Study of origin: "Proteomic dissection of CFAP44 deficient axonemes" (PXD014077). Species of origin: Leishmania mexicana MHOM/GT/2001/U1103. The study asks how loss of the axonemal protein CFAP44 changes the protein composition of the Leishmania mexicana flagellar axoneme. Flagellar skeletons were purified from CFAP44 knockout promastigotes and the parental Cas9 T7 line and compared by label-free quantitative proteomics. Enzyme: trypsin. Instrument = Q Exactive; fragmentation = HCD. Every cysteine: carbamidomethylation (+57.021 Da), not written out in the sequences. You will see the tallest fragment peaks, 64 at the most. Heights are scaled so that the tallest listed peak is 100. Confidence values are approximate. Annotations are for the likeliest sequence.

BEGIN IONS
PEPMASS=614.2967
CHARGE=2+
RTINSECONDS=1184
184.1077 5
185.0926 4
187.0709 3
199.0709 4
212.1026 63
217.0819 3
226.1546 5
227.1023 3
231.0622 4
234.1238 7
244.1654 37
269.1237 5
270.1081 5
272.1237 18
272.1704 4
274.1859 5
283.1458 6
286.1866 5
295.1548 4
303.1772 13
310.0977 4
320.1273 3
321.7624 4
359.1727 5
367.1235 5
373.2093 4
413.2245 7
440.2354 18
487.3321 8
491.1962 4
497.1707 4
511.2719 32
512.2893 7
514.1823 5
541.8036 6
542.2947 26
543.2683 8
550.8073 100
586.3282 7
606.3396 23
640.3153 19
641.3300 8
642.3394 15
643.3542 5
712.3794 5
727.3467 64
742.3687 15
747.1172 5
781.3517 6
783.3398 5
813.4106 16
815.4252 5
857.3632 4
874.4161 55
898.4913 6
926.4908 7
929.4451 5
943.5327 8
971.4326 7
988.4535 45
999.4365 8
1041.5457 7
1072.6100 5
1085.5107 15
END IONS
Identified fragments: 303.1772 y3; 359.1727 internal-PNF; 440.2354 y4; 511.2719 y5; 640.3153 y6; 727.3467 y7; 874.4161 y8; 971.4326 y9-NH3; 988.4535 y9; 1085.5107 y10
Interpretation: AAPNFSEAHGAR
Confidence in the match: confident, 99%
Calculated monoisotopic mass: 1226.5792 Da; Precursor error: -0.3 ppm; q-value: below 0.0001; From protein: Uncharacterized protein (LMXM_36_1380, E9ASQ7); Protein positions: 452-463; Taxon: Leishmania mexicana; Precursor neutral mass: 1226.579 Da